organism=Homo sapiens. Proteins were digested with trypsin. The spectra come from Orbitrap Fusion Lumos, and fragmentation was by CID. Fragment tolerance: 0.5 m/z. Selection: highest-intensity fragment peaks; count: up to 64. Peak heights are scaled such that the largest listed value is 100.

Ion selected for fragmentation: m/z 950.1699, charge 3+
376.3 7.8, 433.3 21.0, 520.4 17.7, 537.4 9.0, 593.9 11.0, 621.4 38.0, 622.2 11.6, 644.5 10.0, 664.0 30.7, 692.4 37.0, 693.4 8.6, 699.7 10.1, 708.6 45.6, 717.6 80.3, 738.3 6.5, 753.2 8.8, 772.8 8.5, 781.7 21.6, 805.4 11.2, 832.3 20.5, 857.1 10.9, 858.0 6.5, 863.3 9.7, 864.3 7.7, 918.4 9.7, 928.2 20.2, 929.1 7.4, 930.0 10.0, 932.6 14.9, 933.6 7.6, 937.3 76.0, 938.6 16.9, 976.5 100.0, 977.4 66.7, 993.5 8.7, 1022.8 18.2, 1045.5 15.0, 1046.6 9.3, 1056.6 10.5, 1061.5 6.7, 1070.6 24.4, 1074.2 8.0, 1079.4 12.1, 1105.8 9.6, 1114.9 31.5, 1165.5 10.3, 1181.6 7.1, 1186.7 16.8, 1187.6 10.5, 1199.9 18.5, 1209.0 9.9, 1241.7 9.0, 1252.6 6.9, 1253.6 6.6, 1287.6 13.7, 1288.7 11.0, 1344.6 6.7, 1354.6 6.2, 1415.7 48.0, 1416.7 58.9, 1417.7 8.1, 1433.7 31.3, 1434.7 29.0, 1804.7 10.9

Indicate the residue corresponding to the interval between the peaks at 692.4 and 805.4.
Delta = 113.0; match: leucine or isoleucine (L/I) (residue mass 113.1).

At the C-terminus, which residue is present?
K, lysine.

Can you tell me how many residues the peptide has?
23 residues long.

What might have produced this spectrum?
(+229.16)-LSSWC(+57.02)IPLTGAPNSDNTLATSGK(+229.16) (99%)

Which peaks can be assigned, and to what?
976.5	b6
717.6	y12^2+
937.3	y17^2+
977.4	b6 isotope
1416.7	y12-NH3
1415.7	b11
708.6	b11^2+
621.4	y4
692.4	y5
1114.9	b19^2+
1433.7	y12
1434.7	y12 isotope
781.7	y14^2+
433.3	y2
832.3	y15^2+
1022.8	b17^2+
520.4	y3
1186.7	b8
1045.5	a7
1287.6	b9
1079.4	b18^2+
622.2	y4 isotope
805.4	y6
1288.7	b9 isotope
593.9	b8^2+
1187.6	b8 isotope
1165.5	b20^2+
644.5	b9^2+
1209.0	b21^2+
863.3	b5
1105.8	b19-H2O^2+
537.4	b7^2+
753.2	y13^2+
993.5	y18^2+
693.4	y5 isotope
1417.7	y12-NH3 isotope
376.3	y1
1344.6	b10